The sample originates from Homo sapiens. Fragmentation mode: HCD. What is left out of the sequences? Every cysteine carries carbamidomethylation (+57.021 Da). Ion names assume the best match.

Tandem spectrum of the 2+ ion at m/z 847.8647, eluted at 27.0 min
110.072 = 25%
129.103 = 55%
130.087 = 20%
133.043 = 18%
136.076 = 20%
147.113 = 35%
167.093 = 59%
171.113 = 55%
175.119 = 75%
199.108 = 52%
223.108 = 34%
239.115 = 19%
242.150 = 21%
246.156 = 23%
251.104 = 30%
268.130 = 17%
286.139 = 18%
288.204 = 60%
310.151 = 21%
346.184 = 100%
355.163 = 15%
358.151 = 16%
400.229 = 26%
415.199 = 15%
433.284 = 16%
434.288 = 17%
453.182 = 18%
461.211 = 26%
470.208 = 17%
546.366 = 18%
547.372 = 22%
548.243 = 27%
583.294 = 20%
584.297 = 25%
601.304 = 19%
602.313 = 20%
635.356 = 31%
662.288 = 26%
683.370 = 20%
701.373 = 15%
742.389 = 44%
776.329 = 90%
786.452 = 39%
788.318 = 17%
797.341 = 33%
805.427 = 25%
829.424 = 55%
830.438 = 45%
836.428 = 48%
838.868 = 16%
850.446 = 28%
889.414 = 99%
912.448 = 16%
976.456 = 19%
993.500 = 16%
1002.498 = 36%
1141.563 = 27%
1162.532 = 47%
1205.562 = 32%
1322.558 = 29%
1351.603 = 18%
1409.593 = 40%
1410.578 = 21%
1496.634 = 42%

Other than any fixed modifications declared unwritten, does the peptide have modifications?
Yes, the peptide is modified: deamidation on N12.

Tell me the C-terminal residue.
Arginine [R].

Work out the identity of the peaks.
y1+ +R at 175.119; y3+ +GN at 346.184; y4+ +N[+0.9840] at 461.211; y5+ +S at 548.243; y6+ +N at 662.288; y7+ +N at 776.329; y8+ +I at 889.414; y9+ +I at 1002.498; y10+ +C at 1162.532; y11+ +C at 1322.558; y12+ +S at 1409.593; y13+ +S at 1496.634; y14++ +P at 797.341; b2+ +TP at 199.108; b3+ +S at 286.139; b3-H2O+ at 268.130; b4-H2O+ at 355.163; a2+ at 171.113; precursor-H2O++ at 838.868; imm. C(cam) at 133.043

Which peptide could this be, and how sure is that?
TPSSCCIINNSN[+0.9840]GNR
Est. probability: 0.98

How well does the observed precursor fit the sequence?
The expected m/z is 847.8647, making the error 0.0 ppm.

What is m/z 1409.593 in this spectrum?
m/z 1409.593 corresponds to y12+, i.e. the last 12 residues (SCCIINNSNGNR), charge 1+.